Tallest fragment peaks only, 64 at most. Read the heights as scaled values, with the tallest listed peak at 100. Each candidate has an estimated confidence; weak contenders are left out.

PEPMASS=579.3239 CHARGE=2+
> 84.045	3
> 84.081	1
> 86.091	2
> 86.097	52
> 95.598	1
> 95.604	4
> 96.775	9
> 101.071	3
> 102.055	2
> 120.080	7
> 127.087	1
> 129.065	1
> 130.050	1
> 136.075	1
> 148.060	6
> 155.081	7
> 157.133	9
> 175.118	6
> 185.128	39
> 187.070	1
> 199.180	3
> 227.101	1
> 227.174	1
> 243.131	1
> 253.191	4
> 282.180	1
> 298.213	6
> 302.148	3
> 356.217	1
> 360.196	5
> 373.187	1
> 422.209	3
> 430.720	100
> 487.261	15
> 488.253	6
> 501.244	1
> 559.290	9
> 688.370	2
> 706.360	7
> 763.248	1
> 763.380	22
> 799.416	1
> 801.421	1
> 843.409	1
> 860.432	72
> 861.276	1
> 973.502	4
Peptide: LALPGFAQGQR (99%)
Mods: none; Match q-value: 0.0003; Stretches of unproven order: L1-A2, G9-Q10
Annotated peaks: 430.72 is y8 2+ | 860.43 is y8 | 86.10 is imm(L/I) | 185.13 is b2 | 763.38 is y7 | 487.26 is y9 2+ | 559.29 is y5 | 157.13 is a2 | 120.08 is imm(F) | 155.08 is int(PG) | 706.36 is y6 | 488.25 is y4 | 175.12 is y1 | 298.21 is b3 | 360.20 is y3 | 84.05 is imm(Q-NH3) | 302.15 is int(PGF) | 422.21 is y8-NH3 2+ | 101.07 is imm(Q) | 127.09 is int(PG-CO) | 501.24 is int(PGFAQ) | 373.19 is int(PGFA) | 843.41 is y8-NH3 | 282.18 is int(ALP)

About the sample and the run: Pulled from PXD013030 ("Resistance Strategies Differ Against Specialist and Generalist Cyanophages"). Experimental condition: organism: Synechococcus; treatment: cyanophage infection. Digest: trypsin. Fragmentation by HCD; spectra measured on Q Exactive.